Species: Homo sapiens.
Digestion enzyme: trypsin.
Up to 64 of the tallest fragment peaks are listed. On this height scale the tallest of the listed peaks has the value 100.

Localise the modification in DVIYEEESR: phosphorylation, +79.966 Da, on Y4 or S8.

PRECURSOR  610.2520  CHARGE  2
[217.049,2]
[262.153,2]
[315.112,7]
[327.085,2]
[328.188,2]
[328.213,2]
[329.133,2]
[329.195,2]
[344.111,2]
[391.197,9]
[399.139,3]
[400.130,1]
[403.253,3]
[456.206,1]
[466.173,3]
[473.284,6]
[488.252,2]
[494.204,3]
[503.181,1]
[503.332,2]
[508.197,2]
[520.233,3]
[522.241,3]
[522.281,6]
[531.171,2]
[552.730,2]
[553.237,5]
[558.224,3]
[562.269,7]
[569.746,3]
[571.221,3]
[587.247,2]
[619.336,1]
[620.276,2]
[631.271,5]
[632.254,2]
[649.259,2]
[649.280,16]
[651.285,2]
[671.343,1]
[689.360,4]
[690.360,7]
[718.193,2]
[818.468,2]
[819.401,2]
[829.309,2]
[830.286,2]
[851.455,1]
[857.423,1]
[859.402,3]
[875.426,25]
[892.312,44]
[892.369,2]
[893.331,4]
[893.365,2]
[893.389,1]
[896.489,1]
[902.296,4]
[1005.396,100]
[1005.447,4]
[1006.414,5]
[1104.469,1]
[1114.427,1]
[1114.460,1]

Localization to Y4 is in line with y3 at 391.197, b4 at 571.221 and y5 at 649.280; localization to S8 is not. The site is Y4, that is, DVIY[Phospho]EEESR.

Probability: 99%
Ion assignments: 1005.40: y7; 892.31: y6; 649.28: y5; 391.20: y3; 631.27: y5-H2O; 571.22: b4; 520.23: y4; 494.20: y7-H2O²⁺; 632.25: y5-NH3; 328.19: b3; 552.73: y8²⁺; 262.15: y2; 829.31: b6; 1104.47: y8